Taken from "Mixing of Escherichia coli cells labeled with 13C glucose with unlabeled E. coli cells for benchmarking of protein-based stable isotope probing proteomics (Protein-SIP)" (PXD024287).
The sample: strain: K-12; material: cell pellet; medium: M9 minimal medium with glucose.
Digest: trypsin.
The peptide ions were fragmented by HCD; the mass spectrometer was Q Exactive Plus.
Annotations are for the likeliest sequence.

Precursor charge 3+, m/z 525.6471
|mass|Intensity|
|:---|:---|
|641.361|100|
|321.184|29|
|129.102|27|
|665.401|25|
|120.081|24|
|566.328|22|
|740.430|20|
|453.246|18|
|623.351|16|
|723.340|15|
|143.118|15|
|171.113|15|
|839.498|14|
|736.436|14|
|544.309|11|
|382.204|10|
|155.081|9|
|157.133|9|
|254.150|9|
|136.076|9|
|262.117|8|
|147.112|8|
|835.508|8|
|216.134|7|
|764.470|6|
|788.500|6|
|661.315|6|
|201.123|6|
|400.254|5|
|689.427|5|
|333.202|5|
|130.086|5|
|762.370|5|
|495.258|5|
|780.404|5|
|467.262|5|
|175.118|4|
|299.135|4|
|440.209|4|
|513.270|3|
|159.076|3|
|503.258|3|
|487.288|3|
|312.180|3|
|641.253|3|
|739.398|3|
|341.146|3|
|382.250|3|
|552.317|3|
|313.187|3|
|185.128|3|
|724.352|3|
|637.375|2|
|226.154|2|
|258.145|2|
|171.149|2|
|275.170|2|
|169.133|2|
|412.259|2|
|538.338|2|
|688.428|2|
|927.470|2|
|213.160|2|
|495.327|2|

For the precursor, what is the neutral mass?
1573.919 Da, i.e. (m/z − 1.00728) × 3.

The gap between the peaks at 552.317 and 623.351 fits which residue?
It works out to 71.034, which fits alanine (A) (residue mass 71.037).

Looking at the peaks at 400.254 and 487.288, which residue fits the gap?
Subtraction gives 87.034, which matches the residue mass of serine (S) (87.032).

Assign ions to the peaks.
641.361 y7; 321.184 y7^2; 129.102 y1-18; 566.328 int. PGVQAL; 740.430 y8; 453.246 int. PGVQA; 623.351 b7; 143.118 a2; 171.113 b2; 839.498 y9; 736.436 b8; 544.309 y6; 155.081 int. PG; 157.133 int. AL-28; 254.150 int. PGV; 147.112 y1; 835.508 b9; 400.254 y4; 130.086 y1-17; 495.258 int. PGSGPV; 299.135 int. PGSG; 487.288 y5; 312.180 y7-18^2; 552.317 b6; 313.187 int. QAL; 185.128 int. AL; 412.259 int. VQAL; 213.160 int. LV

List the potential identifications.
1. VAPGVQALVVPGSGPVK: secure

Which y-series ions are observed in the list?
y1, y4, y5, y6, y7, y8 and y9.

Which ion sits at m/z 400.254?
The peak at m/z 400.254 is assigned to y4, which represents the last 4 residues (GPVK), charge 1+.